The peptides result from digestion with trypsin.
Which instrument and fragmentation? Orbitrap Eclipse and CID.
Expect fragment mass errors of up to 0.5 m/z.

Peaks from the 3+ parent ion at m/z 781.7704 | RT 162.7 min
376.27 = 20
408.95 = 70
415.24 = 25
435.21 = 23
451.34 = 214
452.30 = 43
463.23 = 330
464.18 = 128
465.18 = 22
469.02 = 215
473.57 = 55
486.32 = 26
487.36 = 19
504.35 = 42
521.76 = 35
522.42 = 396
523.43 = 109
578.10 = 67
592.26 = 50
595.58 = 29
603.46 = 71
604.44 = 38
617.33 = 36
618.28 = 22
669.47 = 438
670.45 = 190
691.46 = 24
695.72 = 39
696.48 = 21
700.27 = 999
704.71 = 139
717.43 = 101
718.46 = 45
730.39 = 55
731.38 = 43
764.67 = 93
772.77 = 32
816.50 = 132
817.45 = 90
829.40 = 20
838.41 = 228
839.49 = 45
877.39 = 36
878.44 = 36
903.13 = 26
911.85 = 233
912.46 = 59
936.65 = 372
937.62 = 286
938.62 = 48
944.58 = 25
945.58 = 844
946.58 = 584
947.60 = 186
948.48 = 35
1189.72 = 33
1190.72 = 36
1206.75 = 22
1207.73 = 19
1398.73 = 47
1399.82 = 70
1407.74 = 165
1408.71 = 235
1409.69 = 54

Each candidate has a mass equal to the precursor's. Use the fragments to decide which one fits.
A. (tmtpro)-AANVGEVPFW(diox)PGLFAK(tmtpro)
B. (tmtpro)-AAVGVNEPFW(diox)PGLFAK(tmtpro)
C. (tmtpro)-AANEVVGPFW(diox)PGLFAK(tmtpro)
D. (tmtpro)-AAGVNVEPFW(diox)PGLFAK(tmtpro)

Answer D: (tmtpro)-AAGVNVEPFW(diox)PGLFAK(tmtpro). b and y ions that find a matching peak: 14 for A, 16 for B, 13 for C and 18 for D.

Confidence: strong
Assignments: 376.27 [b1], 451.34 [y1], 452.30 [y1+i], 469.02 [y6^2], 486.32 [b3-H2O], 521.76 [b8^2], 522.42 [y2], 523.43 [y2+i], 595.58 [b9^2], 603.46 [b4], 669.47 [y3], 670.45 [y3+i], 700.27 [y9^2], 704.71 [b10^2], 717.43 [b5], 718.46 [b5+i], 764.67 [y10^2], 816.50 [b6], 817.45 [b6+i], 838.41 [b13^2], 911.85 [b14^2 or y13-H2O^2], 936.65 [y6], 937.62 [y6+i], 945.58 [b7], 946.58 [b7+i], 1189.72 [b9], 1398.73 [y9], 1407.74 [b10]